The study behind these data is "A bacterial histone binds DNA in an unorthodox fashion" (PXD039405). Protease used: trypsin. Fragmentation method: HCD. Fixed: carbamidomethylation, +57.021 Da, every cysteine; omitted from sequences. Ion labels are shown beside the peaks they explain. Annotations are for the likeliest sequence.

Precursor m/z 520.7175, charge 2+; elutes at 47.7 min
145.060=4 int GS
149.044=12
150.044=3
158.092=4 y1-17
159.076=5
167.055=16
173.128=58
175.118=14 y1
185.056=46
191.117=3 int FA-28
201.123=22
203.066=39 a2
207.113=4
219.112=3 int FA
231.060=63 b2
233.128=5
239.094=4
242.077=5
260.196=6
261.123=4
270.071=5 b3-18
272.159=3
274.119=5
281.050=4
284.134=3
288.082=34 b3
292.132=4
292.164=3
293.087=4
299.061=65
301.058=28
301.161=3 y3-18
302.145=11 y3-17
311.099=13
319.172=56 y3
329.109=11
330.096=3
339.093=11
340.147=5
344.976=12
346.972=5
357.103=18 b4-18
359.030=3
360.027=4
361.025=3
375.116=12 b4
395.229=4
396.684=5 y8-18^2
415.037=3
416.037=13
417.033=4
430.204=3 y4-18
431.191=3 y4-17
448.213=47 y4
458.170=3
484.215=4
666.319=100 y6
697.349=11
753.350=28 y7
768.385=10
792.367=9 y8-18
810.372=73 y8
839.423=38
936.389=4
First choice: DDGSFAEGSR [99%]
Formula: C41H61N13O19 | Monoisotopic mass: 1039.4207 Da | Intensity explained: 53% | Bonds covered: 6 of 9 | From protein: Phenylalanine--tRNA ligase beta subunit (pheT, Q6MMJ1) | Position in protein: 596-605 | Measured neutral mass: 1039.420 Da | Residues whose order the peaks leave open: F5-A6, G8-S9